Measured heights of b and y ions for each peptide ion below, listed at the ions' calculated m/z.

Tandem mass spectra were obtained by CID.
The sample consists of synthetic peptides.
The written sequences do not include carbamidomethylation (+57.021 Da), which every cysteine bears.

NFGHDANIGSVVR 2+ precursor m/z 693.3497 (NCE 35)
262.119 4 b2
274.187 4 y2
319.140 3 b3
373.256 5 y3
456.199 14 b4
460.288 9 y4
517.309 53 y5
534.283 52 y10++
562.794 85 y11++
571.226 17 b5
630.393 22 y6
636.328 46 y12++
642.263 15 b6
744.436 33 y7
756.306 9 b7
815.473 66 y8
869.390 20 b8
926.411 4 b9
930.500 100 y9
1013.444 2 b10
1067.559 19 y10
1112.512 3 b11
1124.581 31 y11
1211.580 9 b12

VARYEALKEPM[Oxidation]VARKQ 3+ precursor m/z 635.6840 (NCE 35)
275.171 6 y2
327.214 3 b3
374.710 4 y6++
423.237 100 y7++
431.272 4 y3
466.272 9 b8++
487.758 6 y8++
490.277 4 b4
502.310 14 y4
530.793 91 b9++
551.805 10 y9++
579.319 9 b10++
601.378 26 y5
608.348 36 y10++
619.320 17 b5
643.866 3 y11++
652.837 3 b11++
690.357 7 b6
702.371 4 b12++
748.413 6 y6
789.919 7 y13++
803.441 41 b7
815.940 10 b14++
845.466 56 y7
879.988 29 b15++
931.536 36 b8
974.509 9 y8
1060.579 54 b9

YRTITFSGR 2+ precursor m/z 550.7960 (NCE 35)
175.119 7 y1
232.140 3 y2
233.624 3 y4++
284.148 2 y5++
319.172 7 y3
320.172 21 b2
421.219 7 b3
466.241 15 y4
469.264 7 y8++
534.303 14 b4
567.289 36 y5
635.351 11 b5
680.373 29 y6
781.420 100 y7
782.420 52 b6
869.452 14 b7
926.473 22 b8

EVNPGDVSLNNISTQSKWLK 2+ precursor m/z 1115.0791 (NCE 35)
343.161 1 b3
446.276 5 y3
497.235 1 b5
574.371 2 y4
612.262 3 b6
661.403 5 y5
711.331 5 b7
759.917 2 y13++
789.462 4 y6
798.363 3 b8
809.452 18 y14++
866.965 1 y15++
890.509 6 y7
892.445 3 b17++
895.476 2 y16++
911.447 4 b9
944.002 100 y17++
977.541 26 y8
985.484 2 b18++
1001.024 34 y18++
1025.490 3 b10
1042.026 9 b19++
1050.558 8 y19++
1090.625 6 y9
1139.533 1 b11
1204.668 7 y10
1252.617 4 b12
1318.711 13 y11
1431.795 8 y12
1518.828 25 y13
1568.755 2 b15
1617.896 11 y14
1655.787 1 b16
1732.923 1 y15
1886.997 3 y17

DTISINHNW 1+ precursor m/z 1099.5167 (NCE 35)
417.198 2 b4
456.199 29 y3
570.242 33 y4
644.325 4 b6
683.326 7 y5
770.358 40 y6
781.384 56 b7
883.442 10 y7
895.427 100 b8
984.490 37 y8

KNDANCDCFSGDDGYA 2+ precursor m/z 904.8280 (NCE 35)
310.140 1 y3
358.172 1 b3
425.167 2 y4
429.209 5 b4
489.674 2 b8++
540.194 1 y5
543.252 5 b5
597.215 7 y6
684.247 19 y7
692.748 2 b12++
703.283 10 b6
750.262 10 b13++
778.772 15 b14++
818.310 16 b7
831.316 13 y8
860.304 100 b15++
978.340 15 b8
991.346 9 y9
1106.373 6 y10
1125.409 35 b9
1212.441 22 b10
1266.404 7 y11
1269.462 4 b11
1380.447 7 y12
1384.489 10 b12
1451.484 2 y13
1499.516 6 b13
1556.538 7 b14
1566.511 1 y14

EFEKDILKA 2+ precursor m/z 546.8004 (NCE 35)
218.150 37 y2
277.118 6 b2
280.176 2 y5++
331.234 15 y3
344.224 10 y6++
381.687 1 b6++
406.161 6 b3
408.745 6 y7++
438.229 6 b7++
444.318 32 y4
482.279 43 y8++
502.277 100 b8++
534.256 12 b4
559.345 9 y5
649.283 19 b5
687.440 22 y6
762.367 10 b6
816.483 25 y7
875.451 48 b7

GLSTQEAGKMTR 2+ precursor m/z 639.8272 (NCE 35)
258.145 7 b3
276.167 9 y2
332.184 2 y6++
359.193 3 b4
396.705 2 y7++
407.207 24 y3
460.735 9 y8++
487.251 4 b5
502.247 5 b10++
511.258 30 y9++
535.302 9 y4
554.774 100 y10++
592.324 40 y5
611.316 25 y11++
616.294 9 b6
663.361 51 y6
687.331 3 b7
744.352 2 b8
792.403 49 y7
872.447 5 b9
920.462 26 y8
1003.488 10 b10
1021.510 9 y9
1104.535 6 b11
1108.542 9 y10

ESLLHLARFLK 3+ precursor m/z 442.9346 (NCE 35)
130.602 7 y2++
147.113 12 y1
217.082 12 b2
260.197 5 y2
282.187 7 y4++
317.705 32 y5++
330.166 12 b3
347.200 5 b6++
374.247 63 y6++
407.265 5 y3
443.250 65 b4
460.769 4 b8++
499.319 72 y8++
555.861 100 y9++
563.366 14 y4
580.309 2 b5
590.846 79 b10++
599.377 25 y10++
634.404 19 y5
693.393 2 b6
747.488 12 y6

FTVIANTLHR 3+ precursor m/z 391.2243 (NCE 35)
213.135 1 y3++
249.123 16 b2
312.178 4 y2
356.198 5 y6++
412.741 25 y7++
425.262 2 y3
461.276 1 b4
462.275 100 y8++
512.799 10 y9++
711.390 3 y6